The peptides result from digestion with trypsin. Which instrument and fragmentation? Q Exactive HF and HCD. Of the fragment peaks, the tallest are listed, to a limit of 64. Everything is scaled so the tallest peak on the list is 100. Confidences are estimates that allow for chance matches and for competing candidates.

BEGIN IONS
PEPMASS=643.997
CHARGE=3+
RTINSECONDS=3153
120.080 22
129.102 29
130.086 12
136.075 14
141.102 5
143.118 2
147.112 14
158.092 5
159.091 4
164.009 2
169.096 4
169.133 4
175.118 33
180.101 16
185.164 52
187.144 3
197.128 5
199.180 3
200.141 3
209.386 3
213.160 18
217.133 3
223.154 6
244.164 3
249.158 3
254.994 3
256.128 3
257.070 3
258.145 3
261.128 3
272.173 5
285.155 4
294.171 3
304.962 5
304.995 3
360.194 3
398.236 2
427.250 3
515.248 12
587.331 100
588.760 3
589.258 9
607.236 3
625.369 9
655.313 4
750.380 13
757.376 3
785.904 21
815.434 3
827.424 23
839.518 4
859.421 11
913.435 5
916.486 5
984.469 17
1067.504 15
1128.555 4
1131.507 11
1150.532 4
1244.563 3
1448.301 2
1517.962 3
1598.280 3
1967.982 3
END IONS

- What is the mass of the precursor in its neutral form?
  In daltons, 1928.969, from (m/z − 1.00728) × 3.

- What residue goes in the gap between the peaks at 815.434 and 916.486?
  That is a gap of 101.052, so it matches threonine (T) (residue mass 101.048).

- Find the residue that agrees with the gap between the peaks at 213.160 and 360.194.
  The separation is 147.034, consistent with methionine (M) with oxidation at residue mass 147.035.

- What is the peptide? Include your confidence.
  VLM(+15.99)ATNRPDTLDPALMR, 99%

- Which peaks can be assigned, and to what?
  y5 (587.331) | a2 (185.164) | y1 (175.118) | y15-CH4SO++ (827.424) | y14++ (785.904) | b2 (213.160) | y13++ (750.380) | y15++ (859.421) | y1-NH3 (158.092) | int. PA-CO (141.102) | y8 (916.486) | y10 (1128.555) | int. PA (169.096) | y5++ (294.171) | y7 (815.434) | int. LM(+15.99) (261.128) | b3 (360.194)

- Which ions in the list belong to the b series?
  b2 and b3.

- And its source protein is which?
  26S proteasome regulatory subunit 7 (Psmc2, P46471), residues 317 to 333.

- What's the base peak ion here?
  The peak at m/z 587.331 is the ion y5, which here means the last 5 residues (PALMR), charge 1+.

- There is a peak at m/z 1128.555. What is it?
  The ion y10 gives the peak at m/z 1128.555; it corresponds to the last 10 residues (PDTLDPALMR), charge 1+.